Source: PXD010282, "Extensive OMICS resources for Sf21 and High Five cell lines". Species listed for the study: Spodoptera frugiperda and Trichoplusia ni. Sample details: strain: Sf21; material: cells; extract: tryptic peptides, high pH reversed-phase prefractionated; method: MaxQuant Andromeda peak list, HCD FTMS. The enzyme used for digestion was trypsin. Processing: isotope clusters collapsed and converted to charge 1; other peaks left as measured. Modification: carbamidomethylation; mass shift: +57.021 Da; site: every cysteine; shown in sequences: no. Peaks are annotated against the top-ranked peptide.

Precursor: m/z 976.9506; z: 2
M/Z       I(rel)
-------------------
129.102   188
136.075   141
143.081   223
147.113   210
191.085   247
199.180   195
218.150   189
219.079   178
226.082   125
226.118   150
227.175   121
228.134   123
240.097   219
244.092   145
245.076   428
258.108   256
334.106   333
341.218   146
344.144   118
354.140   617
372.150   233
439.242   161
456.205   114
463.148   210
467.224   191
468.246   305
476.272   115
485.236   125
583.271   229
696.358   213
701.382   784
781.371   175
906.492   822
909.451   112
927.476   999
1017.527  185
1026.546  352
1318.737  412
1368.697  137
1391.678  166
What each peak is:
mz,ion
147.113,y1
218.150,y2
468.246,y4
583.271,y5
696.358,y6
906.492,y8
1391.678,y12
219.079,b2
334.106,b3
463.148,b4
129.102,y1-H2O
1017.527,y9-NH3
191.085,a2
344.144,internal DEV
136.075,imm. Y
Assignment: SMDEVDNQQPLLDSYAK
Probability correct: 99%
Modified residues: none | Molecular formula: C82H129N21O32S | Theoretical neutral mass: 1951.8833 Da | Matched intensity: 36% | Bonds covered: 10 of 16 | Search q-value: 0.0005 | Source protein: Myotubularin-related protein 9 (LOC118262205, A0A2H1W818)